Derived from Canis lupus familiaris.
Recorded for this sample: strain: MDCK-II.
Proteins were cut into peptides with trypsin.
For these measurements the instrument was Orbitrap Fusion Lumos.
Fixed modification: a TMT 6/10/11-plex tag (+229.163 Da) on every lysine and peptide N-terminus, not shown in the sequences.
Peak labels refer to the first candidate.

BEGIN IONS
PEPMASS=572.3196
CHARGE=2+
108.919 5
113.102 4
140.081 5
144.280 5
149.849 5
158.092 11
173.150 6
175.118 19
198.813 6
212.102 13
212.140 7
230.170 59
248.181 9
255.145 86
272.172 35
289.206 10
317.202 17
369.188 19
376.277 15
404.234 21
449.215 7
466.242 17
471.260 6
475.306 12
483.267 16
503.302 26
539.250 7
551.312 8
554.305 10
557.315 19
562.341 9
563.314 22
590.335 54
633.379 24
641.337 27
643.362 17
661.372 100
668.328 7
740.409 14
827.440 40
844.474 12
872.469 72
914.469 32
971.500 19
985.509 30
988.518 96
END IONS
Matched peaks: 175.118 = y1 +R, 272.172 = y2 +P, 483.267 = y4 +PN, 554.305 = y5 +A, 641.337 = y6 +S, 740.409 = y7 +V, 827.440 = y8 +S, 317.202 = b1 +S, 404.234 = b2 +S, 503.302 = b3 +V, 590.335 = b4 +S, 661.372 = b5 +A, 872.469 = b7 +PN, 158.092 = y1-NH3, 255.145 = y2-NH3, 369.188 = y3-NH3, 466.242 = y4-NH3, 643.362 = b5-H2O, 289.206 = a1, 475.306 = a3, 562.341 = a4, 633.379 = a5, 844.474 = a7, 563.314 = precursor-H2O^2+, 212.102 = int PN, 230.170 = intact tag
Suggested sequence: SSVSAPNPR (0.99)
PTMs: only the fixed ones; Elemental formula: C45[13C]4H83N14[15N]O16; Calculated mass: 1142.6247 Da; Error: -0.0 ppm; Bond coverage: 7 of 8; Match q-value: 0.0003; From protein: Valine--tRNA ligase (VARS1, A0A8I3NMY0); Organism: Canis lupus; Precursor neutral mass: 1142.625 Da